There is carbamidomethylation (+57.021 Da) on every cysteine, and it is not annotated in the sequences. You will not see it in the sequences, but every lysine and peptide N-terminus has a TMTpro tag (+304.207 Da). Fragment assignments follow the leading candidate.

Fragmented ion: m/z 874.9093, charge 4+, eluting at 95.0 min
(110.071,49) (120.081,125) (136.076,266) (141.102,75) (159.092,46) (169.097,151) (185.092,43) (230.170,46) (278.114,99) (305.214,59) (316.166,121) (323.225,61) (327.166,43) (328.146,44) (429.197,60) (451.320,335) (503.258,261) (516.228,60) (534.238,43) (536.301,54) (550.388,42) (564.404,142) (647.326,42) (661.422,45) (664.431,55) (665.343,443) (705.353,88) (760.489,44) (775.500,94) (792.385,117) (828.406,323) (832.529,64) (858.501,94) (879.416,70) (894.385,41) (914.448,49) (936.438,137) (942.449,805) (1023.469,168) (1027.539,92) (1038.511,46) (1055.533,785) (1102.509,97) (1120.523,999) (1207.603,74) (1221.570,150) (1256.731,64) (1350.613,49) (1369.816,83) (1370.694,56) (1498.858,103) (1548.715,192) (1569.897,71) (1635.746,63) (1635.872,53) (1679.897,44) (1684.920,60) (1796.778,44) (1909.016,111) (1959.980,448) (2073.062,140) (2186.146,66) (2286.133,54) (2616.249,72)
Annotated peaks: 503.258 is y5, 705.353 is y7 +TT, 792.385 is y8 +S, 879.416 is y9 +S, 936.438 is y10 +G, 1023.469 is y11 +S, 1120.523 is y12 +P, 1221.570 is y13 +T, 1350.613 is y14 +E, 1548.715 is y16 +PT, 1635.746 is y17 +S, 536.301 is b3 +SGS, 665.343 is b4 +E, 828.406 is b5 +Y, 942.449 is b6 +N, 1055.533 is b7 +L, 1370.694 is b10 +PAF, 1102.509 is y12-H2O, 647.326 is b4-H2O, 1038.511 is b7-NH3, 914.448 is a6, 1027.539 is a7, 141.102 is PA-CO internal, 169.097 is PA internal, 185.092 is SP internal, 278.114 is YN internal, 316.166 is PAF internal, 429.197 is PTET internal, 534.238 is PAFMS internal, 120.081 is immonium F, 136.076 is immonium Y, 305.214 is cleaved tag
Candidate peptides:
1. SGSEYNLPAFMSLCSPTETPSGSSTTPSSGR (prob. 99%)
PTMs: only the fixed ones; Formula: C140[13C]7H231N37[15N]2O55S2; Calculated mass: 3495.6095 Da; Explained intensity: 69%; Bonds covered: 17 of 30; Species: Rattus norvegicus; Residues whose order the peaks leave open: S1-S3, P8-F10, M11-C14, P16-T17, P27-R31

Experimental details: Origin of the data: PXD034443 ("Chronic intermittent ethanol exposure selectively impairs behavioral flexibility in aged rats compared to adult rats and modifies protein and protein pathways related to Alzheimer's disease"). Sample species: Rattus norvegicus. The sample: material: hippocampus; time: young adult (8 weeks old at start); tmt mix: ethanol gavage and water gavage rats; fraction: 4. The digest was prepared with trypsin. These spectra were measured on Q Exactive HF.